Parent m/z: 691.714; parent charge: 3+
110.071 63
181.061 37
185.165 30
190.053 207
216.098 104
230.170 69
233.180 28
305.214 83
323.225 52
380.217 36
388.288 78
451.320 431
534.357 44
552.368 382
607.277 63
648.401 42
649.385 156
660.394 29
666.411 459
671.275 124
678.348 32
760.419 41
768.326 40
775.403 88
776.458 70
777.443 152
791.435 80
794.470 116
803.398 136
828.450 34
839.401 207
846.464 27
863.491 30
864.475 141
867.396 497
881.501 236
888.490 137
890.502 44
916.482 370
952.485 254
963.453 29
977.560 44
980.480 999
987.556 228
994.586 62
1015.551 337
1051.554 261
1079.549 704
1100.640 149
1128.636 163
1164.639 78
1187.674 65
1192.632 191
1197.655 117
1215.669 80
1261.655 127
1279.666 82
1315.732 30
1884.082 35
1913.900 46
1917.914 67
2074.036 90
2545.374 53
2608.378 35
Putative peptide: [Acetyl]-M[Oxidation]MGHRPVLVLSQNTK[TMTpro]
Posterior probability: 70%
Could also be: [Acetyl]-MM[Oxidation]GHRPVLVLSQNTK[TMTpro] (30%)
These differ only in where the modification sits.
Protein: T-complex protein 1 subunit gamma (Cct3, Q6P502)
Observed mass: 2072.120 Da
Fragment ions under the best match:
* 451.320 = y1
* 552.368 = y2
* 666.411 = y3
* 794.470 = y4
* 881.501 = y5
* 994.586 = y6
* 1884.082 = y14
* 190.053 = b1
* 671.275 = b5
* 768.326 = b6
* 867.396 = b7
* 980.480 = b8
* 1079.549 = b9
* 1192.632 = b10
* 1279.666 = b11
* 534.357 = y2-H2O
* 648.401 = y3-H2O
* 649.385 = y3-NH3
* 776.458 = y4-H2O
* 777.443 = y4-NH3
* 863.491 = y5-H2O
* 864.475 = y5-NH3
* 977.560 = y6-NH3
* 607.277 = b5-CH4SO
* 916.482 = b8-CH4SO
* 963.453 = b8-NH3
* 1015.551 = b9-CH4SO
* 1128.636 = b10-CH4SO
* 1215.669 = b11-CH4SO
* 1261.655 = b11-H2O
* 803.398 = b14-NH3^2+
* 839.401 = a7
* 952.485 = a8
* 1051.554 = a9
* 1164.639 = a10
* 216.098 = int SQ
* 110.071 = immonium H
* 305.214 = intact tag

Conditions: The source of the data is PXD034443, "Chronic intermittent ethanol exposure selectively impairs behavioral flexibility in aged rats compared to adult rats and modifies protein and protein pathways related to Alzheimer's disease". Source species: Rattus norvegicus. Sample conditions: material: hippocampus; time: young adult (8 weeks old at start); tmt mix: ethanol gavage and water gavage rats; fraction: 6. Digest: trypsin. Analysis was carried out on Q Exactive HF.